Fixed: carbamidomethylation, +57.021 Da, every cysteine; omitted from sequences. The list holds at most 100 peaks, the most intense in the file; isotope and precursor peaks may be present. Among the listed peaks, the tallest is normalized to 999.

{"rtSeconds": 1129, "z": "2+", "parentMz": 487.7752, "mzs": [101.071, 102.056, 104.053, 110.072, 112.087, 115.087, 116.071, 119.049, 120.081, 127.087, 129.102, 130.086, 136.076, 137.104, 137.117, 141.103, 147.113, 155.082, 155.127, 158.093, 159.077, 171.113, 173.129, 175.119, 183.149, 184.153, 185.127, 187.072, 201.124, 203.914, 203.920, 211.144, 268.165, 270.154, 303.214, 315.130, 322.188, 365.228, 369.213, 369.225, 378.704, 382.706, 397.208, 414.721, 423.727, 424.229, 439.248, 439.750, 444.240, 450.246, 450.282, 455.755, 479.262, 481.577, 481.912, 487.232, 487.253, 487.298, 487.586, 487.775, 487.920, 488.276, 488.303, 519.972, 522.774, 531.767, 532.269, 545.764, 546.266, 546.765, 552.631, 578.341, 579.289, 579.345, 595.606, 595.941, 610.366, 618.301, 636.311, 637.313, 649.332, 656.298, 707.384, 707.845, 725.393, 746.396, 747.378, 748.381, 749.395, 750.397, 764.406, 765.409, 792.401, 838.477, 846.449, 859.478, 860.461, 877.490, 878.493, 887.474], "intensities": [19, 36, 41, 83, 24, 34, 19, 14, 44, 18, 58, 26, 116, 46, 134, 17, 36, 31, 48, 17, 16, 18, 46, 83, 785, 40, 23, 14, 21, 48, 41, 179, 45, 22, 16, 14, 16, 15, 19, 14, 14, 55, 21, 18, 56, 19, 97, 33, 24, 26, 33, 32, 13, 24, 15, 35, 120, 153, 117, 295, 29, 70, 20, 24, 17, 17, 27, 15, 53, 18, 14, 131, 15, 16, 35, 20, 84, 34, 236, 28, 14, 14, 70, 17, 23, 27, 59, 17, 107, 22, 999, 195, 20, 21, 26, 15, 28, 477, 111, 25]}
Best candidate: PLGEQFRK (prob. 0.99)
Elemental formula: C44H71N13O12
Theoretical neutral mass: 973.5345 Da
Error: +1.4 ppm
Intensity explained: 62%
Bond coverage: 7 of 7
Source protein: Exportin-5 (XPO5, Q9HAV4)
Protein positions: 1161-1168
Precursor neutral mass: 973.536 Da
Order not shown by the fragments: none
Peak assignments: 101.071 (Imm-Q) | 102.056 (Imm-E) | 112.087 (Imm-R-NH3) | 120.081 (Imm-F) | 129.102 (y1-H2O) | 130.086 (y1-NH3) | 147.113 (y1) | 159.077 (internal GE-CO) | 171.113 (internal LG) | 183.149 (a2) | 184.153 (a2 isotope) | 187.072 (internal GE) | 211.144 (b2) | 268.165 (b3) | 303.214 (y2) | 315.130 (internal GEQ) | 369.213 (a4) | 382.706 (y6^2+) | 397.208 (b4) | 414.721 (b7^2+) | 439.248 (y7^2+) | 439.750 (y7^2+ isotope) | 450.282 (y3) | 479.262 (prec-NH3^2+) | 487.775 (prec^2+) | 488.276 (prec^2+ isotope) | 578.341 (y4) | 579.345 (y4 isotope) | 707.384 (y5) | 746.396 (y6-H2O) | 747.378 (y6-NH3) | 748.381 (y6-NH3 isotope) | 764.406 (y6) | 765.409 (y6 isotope) | 859.478 (y7-H2O) | 860.461 (y7-NH3) | 877.490 (y7) | 878.493 (y7 isotope)

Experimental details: This one is from Homo sapiens. The proteins underwent trypsin digestion. The spectra were recorded with HCD fragmentation.